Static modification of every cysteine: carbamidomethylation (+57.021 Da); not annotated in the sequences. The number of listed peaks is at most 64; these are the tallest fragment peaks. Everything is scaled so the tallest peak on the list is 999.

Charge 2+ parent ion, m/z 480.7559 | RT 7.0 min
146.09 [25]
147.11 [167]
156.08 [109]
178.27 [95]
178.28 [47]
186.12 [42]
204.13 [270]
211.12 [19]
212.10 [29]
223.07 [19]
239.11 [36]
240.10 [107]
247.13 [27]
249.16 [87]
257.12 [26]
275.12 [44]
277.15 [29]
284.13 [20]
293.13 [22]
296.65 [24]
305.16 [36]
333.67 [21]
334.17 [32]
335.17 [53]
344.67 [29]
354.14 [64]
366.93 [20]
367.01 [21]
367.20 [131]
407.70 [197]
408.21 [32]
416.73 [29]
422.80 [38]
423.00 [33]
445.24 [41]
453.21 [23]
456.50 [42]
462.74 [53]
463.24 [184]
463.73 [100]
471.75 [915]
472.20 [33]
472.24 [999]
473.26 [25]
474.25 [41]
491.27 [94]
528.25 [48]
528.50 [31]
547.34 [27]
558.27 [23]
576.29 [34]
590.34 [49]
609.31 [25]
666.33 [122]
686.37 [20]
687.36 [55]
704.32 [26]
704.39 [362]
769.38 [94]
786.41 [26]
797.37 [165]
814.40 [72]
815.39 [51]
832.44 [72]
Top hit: QQNVRGMK
Conf.: very strong
Modifications: none; Molecular formula: C38H69N15O12S; Calculated mass: 959.4971 Da; Error: +0.2 ppm; Share of listed intensity explained: 65%; Backbone bonds with an ion: 6 of 7; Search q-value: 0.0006; Neutral mass: 959.497 Da; Order not shown by the fragments: G6-M7
Fragment assignments: precursor-NH3++ at 472.24; precursor-H2O++ at 471.75; y6 at 704.39; b7++ at 407.70; y1 at 147.11; b7-NH3 at 797.37; b6-NH3 at 666.33; b2-NH3 at 240.10; y4 at 491.27; b7 at 814.40; y7 at 832.44; b3-NH3 at 354.14; y6-NH3 at 687.36; y3 at 335.17; y5 at 590.34; y4-NH3 at 474.25; b2-H2O at 239.11; b5-NH3++ at 305.16; y7-NH3++ at 408.21; y7++ at 416.73; b2 at 257.12; a7 at 786.41; y4-H2O at 473.26; b5-NH3 at 609.31; b4-NH3 at 453.21; b6-NH3++ at 333.67

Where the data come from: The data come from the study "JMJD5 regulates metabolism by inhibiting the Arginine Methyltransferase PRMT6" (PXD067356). Species listed for the study: Homo sapiens and Mus musculus. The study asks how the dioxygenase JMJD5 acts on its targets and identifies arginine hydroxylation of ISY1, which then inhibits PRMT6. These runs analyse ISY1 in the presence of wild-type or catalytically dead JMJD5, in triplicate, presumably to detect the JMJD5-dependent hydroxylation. The sample: genotype: JMJD5 catalytically dead mutant. Digestion enzyme: trypsin. The spectra come from Orbitrap Fusion Lumos, and fragmentation was by HCD.